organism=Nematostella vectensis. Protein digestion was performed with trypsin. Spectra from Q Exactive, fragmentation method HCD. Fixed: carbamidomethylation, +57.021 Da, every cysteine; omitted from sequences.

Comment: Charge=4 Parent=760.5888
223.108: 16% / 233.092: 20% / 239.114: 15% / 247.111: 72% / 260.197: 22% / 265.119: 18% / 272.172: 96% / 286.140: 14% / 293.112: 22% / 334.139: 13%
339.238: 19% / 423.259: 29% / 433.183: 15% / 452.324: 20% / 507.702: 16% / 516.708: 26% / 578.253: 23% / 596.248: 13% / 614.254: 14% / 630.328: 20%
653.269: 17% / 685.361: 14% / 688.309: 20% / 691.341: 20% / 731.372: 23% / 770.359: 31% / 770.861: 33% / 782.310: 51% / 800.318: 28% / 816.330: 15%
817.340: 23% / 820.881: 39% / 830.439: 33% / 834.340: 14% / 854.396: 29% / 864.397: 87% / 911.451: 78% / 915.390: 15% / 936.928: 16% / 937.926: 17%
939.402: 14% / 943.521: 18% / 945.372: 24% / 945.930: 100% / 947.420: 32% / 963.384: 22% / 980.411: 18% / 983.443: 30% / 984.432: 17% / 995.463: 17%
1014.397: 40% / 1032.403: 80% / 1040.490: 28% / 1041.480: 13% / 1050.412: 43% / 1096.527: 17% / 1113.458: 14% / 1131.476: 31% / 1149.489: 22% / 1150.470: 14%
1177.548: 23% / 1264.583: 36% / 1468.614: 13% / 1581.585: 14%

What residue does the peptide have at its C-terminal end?
Residue: lysine (K).

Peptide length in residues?
It has 25 residues.

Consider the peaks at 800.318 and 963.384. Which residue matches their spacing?
The peaks are 163.066 apart, matching tyrosine (Y) with residue mass 163.063.

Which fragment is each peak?
260.197 y2
265.119 internal EY-CO
286.140 a3
293.112 internal EY
423.259 y3
433.183 b4-H2O
516.708 b9-H2O^2+
596.248 b5-H2O
614.254 b5
653.269 b6-H2O
685.361 y5
688.309 y11-NH3^2+
770.359 y12^2+
770.861 y12^2+ iso1
782.310 b7-H2O
800.318 b7
820.881 y13^2+
864.397 y14^2+
911.451 y7
936.928 y15-H2O^2+
945.372 b8-H2O
945.930 y15^2+
963.384 b8
995.463 y16^2+
1032.403 b9-H2O
1040.490 y8
1050.412 b9
1131.476 b10-H2O
1149.489 b10
1177.548 y9
1264.583 y10

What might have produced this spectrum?
ESPHYGEYSVYSTFQSHEPEFDYLK (confidence 99%)

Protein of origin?
Serine/threonine-protein phosphatase 2A 55 kDa regulatory subunit B (NEMVEDRAFT_v1g192352, A7SQ97), residues 62 to 86.

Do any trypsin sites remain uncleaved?
The peptide contains none.